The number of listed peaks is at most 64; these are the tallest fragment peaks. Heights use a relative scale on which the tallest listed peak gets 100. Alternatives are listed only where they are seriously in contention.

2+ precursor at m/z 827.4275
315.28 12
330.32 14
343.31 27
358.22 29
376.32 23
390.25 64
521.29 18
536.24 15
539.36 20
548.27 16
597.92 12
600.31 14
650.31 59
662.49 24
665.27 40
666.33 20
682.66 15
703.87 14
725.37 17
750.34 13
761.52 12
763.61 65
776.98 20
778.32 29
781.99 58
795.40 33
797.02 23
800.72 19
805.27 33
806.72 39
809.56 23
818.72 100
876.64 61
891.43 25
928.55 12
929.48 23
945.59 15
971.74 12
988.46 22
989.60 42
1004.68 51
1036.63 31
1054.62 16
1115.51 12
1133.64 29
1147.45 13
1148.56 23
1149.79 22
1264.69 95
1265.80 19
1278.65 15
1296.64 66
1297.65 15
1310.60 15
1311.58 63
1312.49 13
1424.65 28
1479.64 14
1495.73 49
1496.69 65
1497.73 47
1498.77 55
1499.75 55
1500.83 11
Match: (+229.16)-QYELLC(+57.02)LDNTR 99%
PTMs: a TMT 6/10/11-plex tag on the N-terminus and carbamidomethylation on C6 | Theoretical neutral mass: 1652.8395 Da | Intensity explained: 42% | Bond coverage: 8 of 10 | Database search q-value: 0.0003 | From protein: Serotransferrin (TF, P02787) | Organism: Homo sapiens | Stretches of unproven order: L7-D8, N9-T10
Ions assigned:
330.32 a1
358.22 b1
390.25 y3
521.29 b2
600.31 y5-H2O
650.31 b3
763.61 b4
778.32 y6
818.72 precursor-H2O 2+
876.64 b5
891.43 y7
1004.68 y8
1036.63 b6
1115.51 y9-H2O
1133.64 y9
1264.69 b8
1265.80 b8 isotope
1278.65 y10-H2O
1296.64 y10
1297.65 y10 isotope
1479.64 b10

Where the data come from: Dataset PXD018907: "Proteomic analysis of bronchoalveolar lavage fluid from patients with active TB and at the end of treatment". The sample was taken from Homo sapiens. Sample details: material: bronchoalveolar lavage fluid supernatant; mixed groups: active TB pretreatment and end of treatment in one TMT set; extract: albumin and IgG depleted, C18 StageTip fractionated peptides; fraction: fraction 3. Proteolytic enzyme: trypsin. Mass spectrometer: Orbitrap Fusion Lumos. Fragmentation method: CID. Expect fragment mass errors of up to 0.5 m/z.